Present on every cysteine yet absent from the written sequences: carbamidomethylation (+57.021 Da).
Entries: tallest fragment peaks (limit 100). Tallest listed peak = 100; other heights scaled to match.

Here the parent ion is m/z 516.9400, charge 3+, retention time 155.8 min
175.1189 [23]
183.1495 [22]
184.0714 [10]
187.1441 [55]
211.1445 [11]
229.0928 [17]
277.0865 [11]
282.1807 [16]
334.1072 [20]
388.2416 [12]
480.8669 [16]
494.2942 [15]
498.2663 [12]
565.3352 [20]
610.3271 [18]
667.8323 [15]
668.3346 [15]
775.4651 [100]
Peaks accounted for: 494.2942 y4, 565.3352 y5, 775.4651 y7, 388.2416 y7 2+, 229.0928 b2, 183.1495 internal-PL-CO, 211.1445 internal-PL, 277.0865 internal-EM(+15.99), 282.1807 internal-PLA, 334.1072 internal-GEM(+15.99)
Putative peptide: NNLGEM(+15.99)VPLASFIK (prob. 90%)
Modified residues: oxidation on M6; Chemical formula: C69H113N17O21S; Error: -2.3 ppm; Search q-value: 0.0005; Protein: Efflux pump membrane transporter (mexF, Q9I0Y8); Protein's organism: Pseudomonas aeruginosa; Precursor neutral mass: 1547.798 Da

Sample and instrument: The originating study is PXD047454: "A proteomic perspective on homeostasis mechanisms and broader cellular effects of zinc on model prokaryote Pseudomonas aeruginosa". Sample: Pseudomonas aeruginosa PAO1. Sample details: material: cells; medium: M9 minimal medium; time: 16 h (mid-log phase). Proteolysis: trypsin. For these measurements the instrument was Q Exactive.